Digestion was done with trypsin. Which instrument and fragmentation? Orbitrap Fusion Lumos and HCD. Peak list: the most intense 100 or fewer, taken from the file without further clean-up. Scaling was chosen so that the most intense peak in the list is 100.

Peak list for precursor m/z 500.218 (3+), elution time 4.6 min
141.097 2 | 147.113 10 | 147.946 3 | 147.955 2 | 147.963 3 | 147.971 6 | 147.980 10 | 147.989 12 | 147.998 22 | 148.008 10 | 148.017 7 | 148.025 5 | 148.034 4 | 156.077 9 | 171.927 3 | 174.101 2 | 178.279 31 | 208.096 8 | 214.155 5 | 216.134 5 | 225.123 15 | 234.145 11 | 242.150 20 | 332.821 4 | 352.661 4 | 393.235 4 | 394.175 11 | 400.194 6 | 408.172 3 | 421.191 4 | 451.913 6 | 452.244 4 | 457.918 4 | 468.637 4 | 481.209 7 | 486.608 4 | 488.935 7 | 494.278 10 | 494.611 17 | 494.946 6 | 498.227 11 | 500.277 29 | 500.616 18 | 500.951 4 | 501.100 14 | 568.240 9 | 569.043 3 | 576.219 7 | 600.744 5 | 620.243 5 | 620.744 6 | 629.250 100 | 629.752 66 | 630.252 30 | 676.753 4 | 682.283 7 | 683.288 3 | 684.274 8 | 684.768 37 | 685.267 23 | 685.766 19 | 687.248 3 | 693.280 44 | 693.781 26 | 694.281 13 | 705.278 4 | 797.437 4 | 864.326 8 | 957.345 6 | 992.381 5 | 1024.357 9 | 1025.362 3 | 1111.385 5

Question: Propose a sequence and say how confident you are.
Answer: LQGSRC[Carbamidomethyl]DNSSC[Carbamidomethyl]SK
Match confidence: 99%

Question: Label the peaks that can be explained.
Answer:
147.113,y1
234.145,y2
394.175,y3
481.209,y4
568.240,y5
682.283,y6
957.345,y8
600.744,y10 2+
629.250,y11 2+
693.280,y12 2+
242.150,b2
216.134,y2-H2O
620.243,y11-H2O 2+
620.744,y11-NH3 2+
684.274,y12-H2O 2+
684.768,y12-NH3 2+
225.123,b2-NH3
214.155,a2
629.752,y11 2+ M+1
630.252,y11 2+ M+2
683.288,y6 M+1
685.267,y12-NH3 2+ M+1
685.766,y12-NH3 2+ M+2
693.781,y12 2+ M+1
694.281,y12 2+ M+2

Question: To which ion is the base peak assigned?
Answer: Peak at m/z 629.250, assigned y11 2+: the last 11 residues (GSRCDNSSCSK), charge 2+.

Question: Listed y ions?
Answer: y1, y2, y3, y4, y5, y6, y8, y10, y11 and y12.

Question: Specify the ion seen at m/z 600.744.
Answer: The ion y10 2+ accounts for m/z 600.744: the last 10 residues (SRCDNSSCSK), charge 2+.

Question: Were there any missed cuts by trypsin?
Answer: Missed cleavages: 1; C-terminal to R5.